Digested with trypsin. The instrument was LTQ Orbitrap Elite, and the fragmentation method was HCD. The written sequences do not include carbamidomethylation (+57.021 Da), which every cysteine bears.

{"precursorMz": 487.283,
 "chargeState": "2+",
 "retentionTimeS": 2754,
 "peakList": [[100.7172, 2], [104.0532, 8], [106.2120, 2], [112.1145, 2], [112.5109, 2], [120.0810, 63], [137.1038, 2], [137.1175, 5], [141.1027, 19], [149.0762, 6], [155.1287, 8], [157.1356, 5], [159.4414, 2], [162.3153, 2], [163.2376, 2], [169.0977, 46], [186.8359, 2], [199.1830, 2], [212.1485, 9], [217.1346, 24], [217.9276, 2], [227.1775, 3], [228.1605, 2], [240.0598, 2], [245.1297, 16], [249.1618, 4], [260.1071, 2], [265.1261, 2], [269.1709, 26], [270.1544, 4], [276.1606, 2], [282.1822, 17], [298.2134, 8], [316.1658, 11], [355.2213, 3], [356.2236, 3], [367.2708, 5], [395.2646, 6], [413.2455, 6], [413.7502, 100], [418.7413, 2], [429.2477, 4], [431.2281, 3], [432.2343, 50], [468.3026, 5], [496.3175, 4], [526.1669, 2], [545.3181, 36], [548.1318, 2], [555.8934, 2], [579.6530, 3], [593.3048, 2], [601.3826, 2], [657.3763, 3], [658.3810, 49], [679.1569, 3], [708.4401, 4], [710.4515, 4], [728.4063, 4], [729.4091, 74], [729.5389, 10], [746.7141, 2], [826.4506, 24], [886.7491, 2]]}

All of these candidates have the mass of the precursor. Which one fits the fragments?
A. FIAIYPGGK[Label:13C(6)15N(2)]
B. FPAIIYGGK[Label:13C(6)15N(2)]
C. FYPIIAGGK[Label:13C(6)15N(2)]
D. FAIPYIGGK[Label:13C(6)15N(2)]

B

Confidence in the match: 99%
Peak identities: 120.0810 imm. F | 137.1175 y1-H2O | 141.1027 int. PA-CO | 155.1287 y1 | 169.0977 int. PA | 199.1830 int. II-CO | 212.1485 y2 | 217.1346 a2 | 227.1775 int. II | 245.1297 b2 | 269.1709 y3 | 282.1822 int. PAI | 298.2134 int. AII | 316.1658 b3 | 395.2646 int. PAII | 413.7502 y8^2 | 429.2477 b4 | 432.2343 y4 | 545.3181 y5